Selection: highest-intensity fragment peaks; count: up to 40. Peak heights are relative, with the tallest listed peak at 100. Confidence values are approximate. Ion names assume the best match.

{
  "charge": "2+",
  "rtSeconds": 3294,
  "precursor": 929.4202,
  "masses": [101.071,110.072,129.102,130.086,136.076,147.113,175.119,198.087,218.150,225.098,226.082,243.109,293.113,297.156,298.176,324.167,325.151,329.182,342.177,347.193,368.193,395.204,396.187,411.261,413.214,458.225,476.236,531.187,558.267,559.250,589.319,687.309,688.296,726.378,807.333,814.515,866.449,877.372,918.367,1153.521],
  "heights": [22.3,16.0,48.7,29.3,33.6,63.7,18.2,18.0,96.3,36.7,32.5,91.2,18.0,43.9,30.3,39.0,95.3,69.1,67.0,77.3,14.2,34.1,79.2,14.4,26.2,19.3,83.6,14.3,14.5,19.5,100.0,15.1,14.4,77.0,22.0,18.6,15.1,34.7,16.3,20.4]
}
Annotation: y_1 = 147.113; y_2 = 218.150; y_3 = 347.193; y_4 = 476.236; y_5 = 589.319; y_6 = 726.378; y_7 = 877.372; y_9 = 1153.521; b_2 = 243.109; b_3 = 342.177; b_4 = 413.214; y_1-18 = 129.102; y_1-17 = 130.086; y_3-18 = 329.182; y_4-18 = 458.225; b_2-18 = 225.098; b_2-17 = 226.082; b_3-18 = 324.167; b_3-17 = 325.151; b_4-18 = 395.204; b_4-17 = 396.187; b_5-18 = 558.267; b_5-17 = 559.250; b_6-18 = 687.309; b_6-17 = 688.296; a_1 = 101.071; int(YE) = 293.113; int(C[Trioxidation]HLE) = 531.187; Imm-H = 110.072; Imm-Y = 136.076
Peptide candidates: {"QNVAYEYLC[Trioxidation]HLEEAK": "90%"}
Modifications: trioxidation on C9 | Formula: C80H120N20O29S | Mass error: +0.4 ppm | Matched intensity: 87% | Backbone bonds with an ion: 11 of 14 | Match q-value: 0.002 | Order not fixed by the main ion series: Q1-N2, Y5-E6, Y7-L8

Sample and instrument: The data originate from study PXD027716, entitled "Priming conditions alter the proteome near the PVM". The biological material was derived from Mus musculus. The study maps proteins near the Toxoplasma gondii parasitophorous vacuole membrane in infected mouse bone marrow-derived dendritic cells primed in different ways (unprimed, Pam3CSK4, IFN gamma, IFN gamma plus Pam3CSK4). Vacuole membrane regions or GBP2-positive vacuole regions were photo-biotinylated by AutoSTOMP, enriched and identified by label-free proteomics. Only one run is deposited here. Methanol-fixed infected cells (2 h post-infection) stained for GBP2 and T. gondii; AutoSTOMP 2-photon photo-biotinylation of target regions; urea/SDS lysis, streptavidin bead enrichment, SDS elution, trypsin digestion; label-free LC-MS/MS on Q Exactive HF. Proteins were digested with trypsin. Instrument = Q Exactive HF; fragmentation = HCD.